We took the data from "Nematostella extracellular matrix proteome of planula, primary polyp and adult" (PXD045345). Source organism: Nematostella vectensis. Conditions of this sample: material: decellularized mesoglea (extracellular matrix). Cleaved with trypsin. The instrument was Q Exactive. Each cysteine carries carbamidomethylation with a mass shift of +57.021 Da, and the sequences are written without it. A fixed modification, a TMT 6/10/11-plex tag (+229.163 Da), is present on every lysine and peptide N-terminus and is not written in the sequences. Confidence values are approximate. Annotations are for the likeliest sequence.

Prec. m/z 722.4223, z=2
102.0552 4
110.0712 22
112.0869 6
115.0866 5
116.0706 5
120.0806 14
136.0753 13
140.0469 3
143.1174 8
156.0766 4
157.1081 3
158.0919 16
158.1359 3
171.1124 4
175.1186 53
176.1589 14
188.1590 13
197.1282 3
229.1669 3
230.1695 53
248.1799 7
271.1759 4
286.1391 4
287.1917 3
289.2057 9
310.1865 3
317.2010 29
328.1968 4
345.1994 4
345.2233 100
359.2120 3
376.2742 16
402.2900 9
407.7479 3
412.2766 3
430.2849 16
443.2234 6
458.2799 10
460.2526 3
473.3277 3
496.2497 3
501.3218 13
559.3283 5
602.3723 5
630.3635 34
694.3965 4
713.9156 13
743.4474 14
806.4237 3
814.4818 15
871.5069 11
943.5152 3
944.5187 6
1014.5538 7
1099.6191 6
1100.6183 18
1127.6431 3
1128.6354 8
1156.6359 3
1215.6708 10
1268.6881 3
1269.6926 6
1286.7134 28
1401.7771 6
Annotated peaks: [(175.1186, "y1+ +R"), (345.2233, "y3+ +GL"), (460.2526, "y4+ +D"), (943.5152, "y9+"), (1014.5538, "y10+ +A"), (1127.6431, "y11+ +L"), (317.2010, "b1+ +S"), (430.2849, "b2+ +L"), (501.3218, "b3+ +A"), (630.3635, "b4+ +E"), (743.4474, "b5+ +I"), (814.4818, "b6+ +A"), (871.5069, "b7+ +G"), (1099.6191, "b9+ +ID"), (1156.6359, "b10+ +G"), (157.1081, "y1-H2O+"), (158.0919, "y1-NH3+"), (271.1759, "y2-NH3+"), (328.1968, "y3-NH3+"), (443.2234, "y4-NH3+"), (412.2766, "b2-H2O+"), (289.2057, "a1+"), (402.2900, "a2+"), (473.3277, "a3+"), (602.3723, "a4+"), (1128.6354, "a10+"), (143.1174, "int. GI-CO"), (171.1124, "int. GI"), (286.1391, "int. GID"), (102.0552, "E immonium"), (112.0869, "R-NH3 immonium"), (230.1695, "tag ion")]
Leading candidate: SLAEIAGIDGLR
Conf.: 99%
Chemical formula: C60[13C]4H111N16[15N]O20 | Calculated mass: 1442.8296 Da | Precursor mass error: +0.3 ppm | Matched intensity: 64% | Bond coverage: 11 of 11 | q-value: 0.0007 | Taxon: Nematostella vectensis | Measured neutral mass: 1442.830 Da | Stretches of unproven order: none